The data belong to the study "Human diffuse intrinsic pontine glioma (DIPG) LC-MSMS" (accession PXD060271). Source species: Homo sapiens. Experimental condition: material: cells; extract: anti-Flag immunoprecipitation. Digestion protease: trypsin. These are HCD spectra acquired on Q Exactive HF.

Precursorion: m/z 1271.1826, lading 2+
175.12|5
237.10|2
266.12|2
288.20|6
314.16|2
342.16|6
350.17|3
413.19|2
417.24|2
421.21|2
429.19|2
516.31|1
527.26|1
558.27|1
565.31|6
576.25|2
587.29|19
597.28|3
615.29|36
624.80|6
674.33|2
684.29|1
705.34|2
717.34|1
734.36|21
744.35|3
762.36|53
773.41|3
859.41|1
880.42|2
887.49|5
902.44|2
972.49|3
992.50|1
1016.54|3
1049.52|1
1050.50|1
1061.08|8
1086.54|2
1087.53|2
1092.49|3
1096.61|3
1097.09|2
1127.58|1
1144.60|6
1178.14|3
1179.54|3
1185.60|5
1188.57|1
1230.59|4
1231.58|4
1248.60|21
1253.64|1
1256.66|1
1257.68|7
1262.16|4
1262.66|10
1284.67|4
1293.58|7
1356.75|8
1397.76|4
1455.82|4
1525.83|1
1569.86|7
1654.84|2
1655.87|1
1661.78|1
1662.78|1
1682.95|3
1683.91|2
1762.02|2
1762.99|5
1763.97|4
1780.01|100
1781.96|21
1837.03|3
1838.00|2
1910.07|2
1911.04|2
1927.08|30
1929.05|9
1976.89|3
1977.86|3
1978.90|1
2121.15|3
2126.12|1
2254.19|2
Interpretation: SVYAH(+57.02)FPINVVIQENGSLVEIR (0.90)
Molecular formula: C115H181N31O34
Precursor error: +4.7 ppm
From protein: Large ribosomal subunit protein uL6 (RPL9, P32969)
Taxon: Homo sapiens
Observed mass: 2540.351 Da
Stretches of unproven order: S1-V2, N15-L18
What each peak is:
ion	m/z
y16+	1780.01
b6+	762.36
b5+	615.29
y17+	1927.08
a6+	734.36
a5+	587.29
precursor-NH3++	1262.66
y12+	1356.75
y18++	1061.08
y11+	1257.68
y14+	1569.86
y2+	288.20
y10+	1144.60
int H(+57.02)F	342.16
b10+	1185.60
y8+	887.49
y1+	175.12
b11+	1284.67
y13+	1455.82
b12+	1397.76
precursor-H2O++	1262.16
y18+	2121.15
b6-H2O+	744.35
b3+	350.17
y9+	1016.54
y19++	1096.61
y20++	1178.14
b8+	972.49
y15+	1682.95
b5-H2O+	597.28
b9+	1086.54
int AH(+57.02)	266.12
int H(+57.02)F-CO	314.16
int YAH(+57.02)F	576.25
int YAH(+57.02)	429.19
y3+	417.24
b4+	421.21
b7+	859.41
b13+	1525.83
y4+	516.31
b20++	1127.58